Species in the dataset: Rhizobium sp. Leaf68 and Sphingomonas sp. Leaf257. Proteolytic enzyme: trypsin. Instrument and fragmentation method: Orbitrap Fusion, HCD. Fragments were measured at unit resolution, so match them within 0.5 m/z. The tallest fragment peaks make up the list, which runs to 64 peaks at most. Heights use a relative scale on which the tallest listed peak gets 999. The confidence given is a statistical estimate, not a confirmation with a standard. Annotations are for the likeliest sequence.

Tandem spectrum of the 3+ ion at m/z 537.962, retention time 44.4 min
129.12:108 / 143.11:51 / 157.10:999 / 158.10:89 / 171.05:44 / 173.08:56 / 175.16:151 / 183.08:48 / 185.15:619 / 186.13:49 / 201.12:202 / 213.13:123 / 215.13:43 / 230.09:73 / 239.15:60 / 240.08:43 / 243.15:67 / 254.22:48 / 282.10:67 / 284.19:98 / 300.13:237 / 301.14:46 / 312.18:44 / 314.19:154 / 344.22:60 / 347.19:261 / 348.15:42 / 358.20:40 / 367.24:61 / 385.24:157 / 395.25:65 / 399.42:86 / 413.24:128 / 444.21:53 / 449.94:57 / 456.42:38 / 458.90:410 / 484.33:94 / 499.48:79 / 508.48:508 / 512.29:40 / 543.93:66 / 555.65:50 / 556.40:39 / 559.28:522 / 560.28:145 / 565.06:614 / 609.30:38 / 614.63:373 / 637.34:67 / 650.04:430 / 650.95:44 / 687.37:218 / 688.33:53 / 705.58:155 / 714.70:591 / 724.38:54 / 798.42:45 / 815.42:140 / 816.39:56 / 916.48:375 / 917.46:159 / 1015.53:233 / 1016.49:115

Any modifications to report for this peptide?
No modification to report.

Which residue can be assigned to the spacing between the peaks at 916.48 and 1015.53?
The residue mass of valine (V) is 99.07, which matches the gap of 99.05.

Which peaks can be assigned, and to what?
175.16  y1 +R
347.19  y3 +GD
559.28  y5 +PD
687.37  y6 +K
344.22  y6(2+)
815.42  y7 +Q
916.48  y8 +T
458.90  y8(2+)
1015.53  y9 +V
508.48  y9(2+)
565.06  y10(2+) +I
614.63  y11(2+) +V
650.04  y12(2+) +A
714.70  y13(2+) +E
185.15  b2 +AL
314.19  b3 +E
385.24  b4 +A
484.33  b5 +V
444.21  y4-18
798.42  y7-17
705.58  y13-18(2+)
367.24  b4-18
157.10  y1-18 or a2
399.42  b8(2+) or y7-18(2+)
560.28  y5 M+1
688.33  y6 M+1
816.39  y7 M+1
917.46  y8 M+1
1016.49  y9 M+1

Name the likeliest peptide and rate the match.
1. ALEAVIVTQKPDGDR (near certain, 99%)

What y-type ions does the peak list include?
y1, y3, y5, y6, y7, y8, y9, y10, y11, y12 and y13.

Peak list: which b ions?
b2, b3, b4 and b5.